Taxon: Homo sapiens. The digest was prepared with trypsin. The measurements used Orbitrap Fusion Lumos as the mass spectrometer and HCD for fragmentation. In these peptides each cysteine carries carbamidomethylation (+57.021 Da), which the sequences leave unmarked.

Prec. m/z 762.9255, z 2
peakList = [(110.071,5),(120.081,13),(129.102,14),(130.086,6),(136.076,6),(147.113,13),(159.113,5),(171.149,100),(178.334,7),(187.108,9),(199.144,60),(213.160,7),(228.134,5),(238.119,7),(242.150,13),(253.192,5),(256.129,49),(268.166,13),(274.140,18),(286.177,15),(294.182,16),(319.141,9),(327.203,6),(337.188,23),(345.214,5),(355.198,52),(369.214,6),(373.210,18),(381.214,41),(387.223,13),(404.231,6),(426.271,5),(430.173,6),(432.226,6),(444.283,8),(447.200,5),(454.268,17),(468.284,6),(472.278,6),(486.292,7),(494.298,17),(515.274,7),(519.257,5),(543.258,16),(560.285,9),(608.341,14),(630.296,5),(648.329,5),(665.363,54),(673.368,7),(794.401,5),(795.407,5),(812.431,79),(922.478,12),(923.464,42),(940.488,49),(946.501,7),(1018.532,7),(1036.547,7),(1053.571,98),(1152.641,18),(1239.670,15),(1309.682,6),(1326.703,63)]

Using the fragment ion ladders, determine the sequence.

Taking the precursor at m/z 762.9255 with its charge of 2+, we get a neutral mass of 1523.836 Da.

Take water plus a proton (19.018) as the start and read the y series from the C-terminus:
y1 147.113: +128.095 = K
y2 294.182: +147.069 = F
y3 381.214: +87.032 = S
y4 494.298: +113.084 = L/I
y5 608.341: +114.043 = N
y6 665.363: +57.022 = G
y7 812.431: +147.068 = F
y8 940.488: +128.057 = Q
y9 1053.571: +113.083 = L/I
y10 1152.641: +99.070 = V
y11 1239.670: +87.029 = S
y12 1326.703: +87.033 = S
Remaining mass between the last y ion and MH+: 198.14 = maybe V + V

Take a proton (1.007) as the start and read the b series from the N-terminus:
b2 199.144: +198.137 = maybe V + V
b3 286.177: +87.033 = S
b4 373.210: +87.033 = S
b5 472.278: +99.068 = V

Sequence with mass gaps: <198.137>SSVLQFGNLSFK. L stands for leucine or isoleucine, which have the same mass.

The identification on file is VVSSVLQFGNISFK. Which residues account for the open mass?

VV accounts for the 198.137 gap (calc. 198.137).
Its calculated mass is 1523.835 Da, and the precursor gives 1523.836.

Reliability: very strong, 99%
Interpreted peaks:
147.113 → y1
294.182 → y2
381.214 → y3
494.298 → y4
608.341 → y5
665.363 → y6
812.431 → y7
940.488 → y8
1053.571 → y9
1152.641 → y10
1239.670 → y11
1326.703 → y12
199.144 → b2
286.177 → b3
373.210 → b4
472.278 → b5
129.102 → y1-H2O
130.086 → y1-NH3
795.407 → y7-NH3
922.478 → y8-H2O
923.464 → y8-NH3
1036.547 → y9-NH3
1309.682 → y12-NH3
268.166 → b3-H2O
355.198 → b4-H2O
454.268 → b5-H2O
171.149 → a2
345.214 → a4
444.283 → a5
159.113 → internal-VS-CO
187.108 → internal-VS
213.160 → internal-VL
228.134 → internal-NI
242.150 → internal-LQ
256.129 → internal-VSS-H2O
274.140 → internal-VSS
319.141 → internal-FGN
387.223 → internal-SSVL
432.226 → internal-FGNI
447.200 → internal-QFGN
120.081 → imm(F)